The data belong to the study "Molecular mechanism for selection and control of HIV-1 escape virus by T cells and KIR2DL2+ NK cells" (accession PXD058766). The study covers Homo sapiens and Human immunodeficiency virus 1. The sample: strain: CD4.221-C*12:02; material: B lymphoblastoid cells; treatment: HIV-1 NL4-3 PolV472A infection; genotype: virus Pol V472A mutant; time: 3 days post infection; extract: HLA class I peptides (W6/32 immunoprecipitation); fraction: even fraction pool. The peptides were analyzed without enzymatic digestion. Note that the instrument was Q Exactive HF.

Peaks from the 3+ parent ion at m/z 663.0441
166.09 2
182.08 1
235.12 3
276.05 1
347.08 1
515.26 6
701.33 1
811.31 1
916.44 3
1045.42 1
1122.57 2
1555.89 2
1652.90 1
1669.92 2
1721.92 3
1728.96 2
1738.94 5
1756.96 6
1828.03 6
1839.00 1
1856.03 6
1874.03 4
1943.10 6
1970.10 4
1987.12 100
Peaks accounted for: b12 = 1555.89, b13-NH3 = 1652.90, b13 = 1669.92, a14 = 1728.96, b14-H2O = 1738.94, b14 = 1756.96, a15 = 1828.03, b15-NH3 = 1839.00, b15 = 1856.03, prec = 1987.12
Proposed sequence: TLRQLRNRLFQENSVL
Chance of being right: 90%
Molecular formula: C86H147N29O25
Calculated mass: 1986.1123 Da
Intensity explained: 77%
Bond coverage: 4 of 15
Source protein: Renin receptor (ATP6AP2, O75787)
Species: Homo sapiens
Neutral mass: 1986.110 Da
Order not shown by the fragments: T1-E12